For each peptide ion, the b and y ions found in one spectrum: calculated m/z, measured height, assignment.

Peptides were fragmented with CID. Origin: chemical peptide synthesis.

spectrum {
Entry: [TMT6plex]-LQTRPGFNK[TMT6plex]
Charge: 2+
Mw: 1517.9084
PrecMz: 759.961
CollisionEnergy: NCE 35
Peak,Mass,I(rel),ion
1,343.254,18,b1
2,376.276,15,y1
3,471.313,18,b2
4,474.285,3,y6²⁺
5,490.319,8,y2
6,515.306,2,b7²⁺
7,524.809,6,y7²⁺
8,572.361,32,b3
9,588.838,4,y8²⁺
10,637.387,6,y3
11,694.409,6,y4
12,728.462,56,b4
13,791.461,100,y5
14,882.536,2,b6
15,947.562,6,y6
16,1029.604,4,b7
17,1048.610,12,y7
18,1143.647,13,b8
19,1176.669,17,y8
}

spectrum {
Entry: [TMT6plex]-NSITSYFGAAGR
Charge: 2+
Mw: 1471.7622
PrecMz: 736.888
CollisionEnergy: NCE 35
Peak,Mass,I(rel),ion
1,232.140,2,y2
2,303.178,4,y3
3,344.213,32,b1
4,371.188,2,y7²⁺
5,374.215,3,y4
6,414.704,8,y8²⁺
7,431.236,62,y5
8,465.227,1,y9²⁺
9,544.329,46,b3
10,578.305,20,y6
11,645.377,31,b4
12,741.368,7,y7
13,828.400,34,y8
14,895.472,38,b6
15,929.448,100,y9
16,1042.541,66,b7
17,1099.562,17,b8
18,1129.564,50,y11
19,1170.599,27,b9
20,1241.636,16,b10
21,1298.658,19,b11
}

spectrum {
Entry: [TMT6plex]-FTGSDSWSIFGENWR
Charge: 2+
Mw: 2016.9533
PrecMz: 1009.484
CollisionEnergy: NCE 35
Peak,Mass,I(rel),ion
1,361.198,2,y2
2,377.239,10,b1
3,475.241,13,y3
4,478.286,7,b2
5,535.308,5,b3
6,604.284,3,y4
7,622.340,6,b4
8,661.305,11,y5
9,737.367,89,b5
10,808.374,22,y6
11,824.399,11,b6
12,921.458,8,y7
13,1010.478,10,b7
14,1097.510,14,b8
15,1194.569,11,y9
16,1210.594,13,b9
17,1281.601,100,y10
18,1357.663,13,b10
19,1396.628,6,y11
20,1414.684,3,b11
21,1483.660,5,y12
22,1540.682,12,y13
23,1543.727,12,b12
24,1641.729,19,y14
25,1657.770,4,b13
26,1843.849,5,b14
}

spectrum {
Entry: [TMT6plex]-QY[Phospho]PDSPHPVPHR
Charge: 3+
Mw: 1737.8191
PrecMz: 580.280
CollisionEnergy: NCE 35
Peak,Mass,I(rel),ion
1,175.119,10,y1
2,254.653,2,y4²⁺
3,303.180,9,y5²⁺
4,312.178,1,y2
5,358.229,3,b1
6,371.709,81,y6²⁺
7,409.231,30,y3
8,420.235,15,y7²⁺
9,463.751,28,y8²⁺
10,508.299,10,y4
11,521.265,6,y9²⁺
12,567.745,61,b7²⁺
13,569.791,5,y10²⁺
14,601.258,16,b2
15,605.352,100,y5
16,616.271,4,b8²⁺
17,665.805,18,b9²⁺
18,691.306,4,y11²⁺
19,698.311,7,b3
20,714.332,8,b10²⁺
21,742.411,14,y6
22,782.861,42,b11²⁺
23,813.338,84,b4
24,839.464,3,y7
25,900.370,11,b5
26,926.495,1,y8
27,997.423,4,b6
28,1134.482,2,b7
}

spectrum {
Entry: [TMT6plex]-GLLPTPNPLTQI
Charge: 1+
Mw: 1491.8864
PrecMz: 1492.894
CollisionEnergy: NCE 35
Peak,Mass,I(rel),ion
1,513.360,50,b3
2,571.345,22,y5
3,610.413,4,b4
4,685.388,2,y6
5,711.460,67,b5
6,782.441,39,y7
7,883.488,3,y8
8,922.556,88,b7
9,980.541,84,y9
10,1019.609,7,b8
11,1093.625,51,y10
12,1132.693,58,b9
13,1206.709,7,y11
14,1233.740,51,b10
15,1361.799,100,b11
}

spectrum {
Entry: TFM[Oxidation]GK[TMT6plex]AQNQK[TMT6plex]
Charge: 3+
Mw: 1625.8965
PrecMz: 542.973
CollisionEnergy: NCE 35
Peak,Mass,I(rel),ion
1,249.123,9,b2
2,252.671,2,y2²⁺
3,309.692,5,y3²⁺
4,373.722,10,y4²⁺
5,376.276,47,y1
6,396.159,12,b3
7,405.723,28,b5²⁺
8,409.240,24,y5²⁺
9,441.241,19,b6²⁺
10,504.334,47,y2
11,505.271,38,b7²⁺
12,562.292,31,b8²⁺
13,587.869,10,y6²⁺
14,616.380,64,y7²⁺
15,618.377,100,y3
16,626.321,21,b9²⁺
17,689.897,53,y8²⁺
18,746.436,21,y4
19,810.438,7,b5
20,817.473,17,y5
21,881.475,9,b6
22,1009.534,3,b7
}

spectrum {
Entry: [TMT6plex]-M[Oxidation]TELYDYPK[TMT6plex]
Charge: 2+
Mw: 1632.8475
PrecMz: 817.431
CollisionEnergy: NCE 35
Peak,Mass,I(rel),ion
1,376.276,21,y1
2,377.206,5,b1
3,473.328,26,y2
4,478.253,2,b2
5,607.296,7,b3
6,636.392,100,y3
7,720.380,8,b4
8,751.419,7,y4
9,883.443,5,b5
10,914.482,9,y5
11,998.470,79,b6
12,1027.566,11,y6
13,1156.609,4,y7
14,1161.534,13,b7
15,1257.656,7,y8
16,1258.586,3,b8
}

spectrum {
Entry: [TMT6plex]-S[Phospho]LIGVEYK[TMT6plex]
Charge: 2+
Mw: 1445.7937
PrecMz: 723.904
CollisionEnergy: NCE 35
Peak,Mass,I(rel),ion
1,376.276,31,y1
2,384.229,6,y4²⁺
3,397.169,16,b1
4,412.739,35,y5²⁺
5,510.253,4,b2
6,525.823,23,y7²⁺
7,539.339,50,y2
8,623.337,47,b3
9,668.382,42,y3
10,680.358,21,b4
11,767.450,16,y4
12,779.427,19,b5
13,824.472,100,y5
14,908.469,20,b6
15,937.556,37,y6
16,1050.640,35,y7
17,1071.532,10,b7
}

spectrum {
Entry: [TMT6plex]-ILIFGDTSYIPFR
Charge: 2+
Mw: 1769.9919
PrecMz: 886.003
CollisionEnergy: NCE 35
Peak,Mass,I(rel),ion
1,343.254,64,b1
2,419.240,35,y3
3,456.338,100,b2
4,532.324,12,y4
5,569.422,88,b3
6,695.388,6,y5
7,716.491,40,b4
8,773.512,16,b5
9,782.420,11,y6
10,888.539,10,b6
11,989.587,9,b7
12,998.494,12,y8
13,1055.516,50,y9
14,1076.619,12,b8
15,1202.584,93,y10
16,1239.682,15,b9
17,1315.668,52,y11
18,1352.766,38,b10
19,1428.752,69,y12
20,1596.887,5,b12
}

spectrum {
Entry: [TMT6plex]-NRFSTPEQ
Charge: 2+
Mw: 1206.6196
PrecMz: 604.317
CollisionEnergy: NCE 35
Peak,Mass,I(rel),ion
1,276.119,2,y2
2,344.213,2,b1
3,367.711,1,b4²⁺
4,373.172,22,y3
5,418.235,10,b5²⁺
6,466.761,4,b6²⁺
7,474.219,6,y4
8,500.314,6,b2
9,531.282,100,b7²⁺
10,561.251,7,y5
11,647.383,2,b3
12,708.320,2,y6
13,734.415,5,b4
14,835.462,13,b5
15,864.421,3,y7
16,1061.558,10,b7
}